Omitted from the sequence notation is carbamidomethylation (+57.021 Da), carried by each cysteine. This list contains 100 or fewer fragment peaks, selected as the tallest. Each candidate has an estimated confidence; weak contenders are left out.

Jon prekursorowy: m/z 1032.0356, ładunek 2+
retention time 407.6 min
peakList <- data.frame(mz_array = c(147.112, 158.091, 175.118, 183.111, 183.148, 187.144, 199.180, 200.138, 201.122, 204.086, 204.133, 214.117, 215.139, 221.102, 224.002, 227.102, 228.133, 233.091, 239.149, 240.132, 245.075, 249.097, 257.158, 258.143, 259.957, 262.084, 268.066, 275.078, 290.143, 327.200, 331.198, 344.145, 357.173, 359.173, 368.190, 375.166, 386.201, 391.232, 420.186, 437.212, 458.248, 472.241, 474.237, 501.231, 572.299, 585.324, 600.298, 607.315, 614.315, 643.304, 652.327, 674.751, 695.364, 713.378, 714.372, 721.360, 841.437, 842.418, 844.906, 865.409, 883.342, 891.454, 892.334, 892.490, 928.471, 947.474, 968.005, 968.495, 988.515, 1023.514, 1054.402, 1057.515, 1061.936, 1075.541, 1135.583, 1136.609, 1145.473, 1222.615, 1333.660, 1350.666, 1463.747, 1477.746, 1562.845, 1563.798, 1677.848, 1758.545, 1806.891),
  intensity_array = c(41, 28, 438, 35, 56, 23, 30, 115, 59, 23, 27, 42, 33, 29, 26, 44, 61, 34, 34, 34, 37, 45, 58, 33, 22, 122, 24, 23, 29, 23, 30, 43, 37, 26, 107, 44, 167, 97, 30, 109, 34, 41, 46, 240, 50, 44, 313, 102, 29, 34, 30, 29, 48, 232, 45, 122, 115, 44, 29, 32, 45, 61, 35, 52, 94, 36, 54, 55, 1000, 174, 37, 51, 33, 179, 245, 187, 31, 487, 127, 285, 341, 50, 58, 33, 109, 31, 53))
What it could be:
1) GAKEDVLQSFPGLNGLFDR: firm, 99%
Mods: none | Molecular formula: C92H143N25O29 | Calculated monoisotopic mass: 2062.0484 Da | Precursor error: +4.0 ppm | Bond coverage: 15 of 18 | Protein: Uncharacterized protein (TRIADDRAFT_63110, B3RW74) | Position in protein: 168-186 | Observed mass: 2062.057 Da
Fragment assignments:
158.091	y1-NH3
175.118	y1
200.138	internal AK
228.133	internal LN
239.149	b3-H2O
240.132	b3-NH3
245.075	internal ED
257.158	b3
258.143	internal KE
290.143	y2
344.145	internal EDV
368.190	b4-H2O
386.201	b4
420.186	y3-NH3
437.212	y3
472.241	internal KEDV
501.231	b5
572.299	a6
600.298	b6
607.315	y5
695.364	b7-H2O
713.378	b7
721.360	y6
841.437	b8
891.454	y8
928.471	b9
968.005	y17(2+)
988.515	y9
1023.514	precursor-NH3(2+)
1057.515	b10-H2O
1075.541	b10
1135.583	y10
1222.615	y11
1333.660	y12-NH3
1350.666	y12
1463.747	y13
1562.845	y14
1677.848	y15
1806.891	y16

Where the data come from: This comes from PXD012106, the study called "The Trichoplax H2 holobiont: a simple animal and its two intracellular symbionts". The sample analysed here came from Trichoplax sp. H2. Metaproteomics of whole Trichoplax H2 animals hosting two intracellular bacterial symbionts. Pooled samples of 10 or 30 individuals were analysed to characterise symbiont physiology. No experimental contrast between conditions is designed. Sample conditions: material: whole animals. Cleaved with trypsin. MS2 spectra: HCD, acquired on Q Exactive.